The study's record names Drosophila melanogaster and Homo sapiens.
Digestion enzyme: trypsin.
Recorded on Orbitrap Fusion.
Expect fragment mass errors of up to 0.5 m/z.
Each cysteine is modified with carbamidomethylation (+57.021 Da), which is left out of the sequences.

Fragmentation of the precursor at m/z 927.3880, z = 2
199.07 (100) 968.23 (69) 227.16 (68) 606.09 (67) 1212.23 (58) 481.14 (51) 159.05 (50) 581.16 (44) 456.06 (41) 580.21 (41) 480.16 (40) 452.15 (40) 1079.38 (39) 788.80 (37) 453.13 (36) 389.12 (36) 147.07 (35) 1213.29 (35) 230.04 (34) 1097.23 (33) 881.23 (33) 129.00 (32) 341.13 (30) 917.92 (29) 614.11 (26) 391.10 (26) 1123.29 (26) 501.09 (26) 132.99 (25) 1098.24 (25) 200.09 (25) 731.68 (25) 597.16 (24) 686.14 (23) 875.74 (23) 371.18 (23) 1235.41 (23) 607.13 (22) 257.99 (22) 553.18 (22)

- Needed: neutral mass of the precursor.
  Neutral mass: 1852.761 Da; formula: (m/z − 1.00728) × 2.

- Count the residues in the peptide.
  Length: 15 residues.

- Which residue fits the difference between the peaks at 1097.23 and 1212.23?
  The distance between the peaks is 115.00, which fits the residue mass of aspartate (D), 115.03.

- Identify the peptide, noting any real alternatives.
  ILNDWDESCDGCLEK
P(correct): 99%

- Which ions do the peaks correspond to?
  * 129.00 = y1-H2O
* 147.07 = y1
* 159.05 = imm. W
* 199.07 = a2
* 227.16 = b2
* 257.99 = y2-H2O
* 341.13 = b3
* 371.18 = y3-H2O
* 389.12 = y3
* 456.06 = b4
* 606.09 = y5
* 607.13 = y5 M+1
* 614.11 = a5
* 881.23 = y7
* 968.23 = y8
* 1097.23 = y9
* 1098.24 = y9 M+1
* 1212.23 = y10
* 1213.29 = y10 M+1

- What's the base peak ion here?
  m/z 199.07 represents a2, namely the first 2 residues (IL), charge 1+, minus CO.

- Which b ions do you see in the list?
  b2, b3 and b4.

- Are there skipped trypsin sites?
  Count: 0.

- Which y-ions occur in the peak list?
  y1, y3, y5, y7, y8, y9 and y10.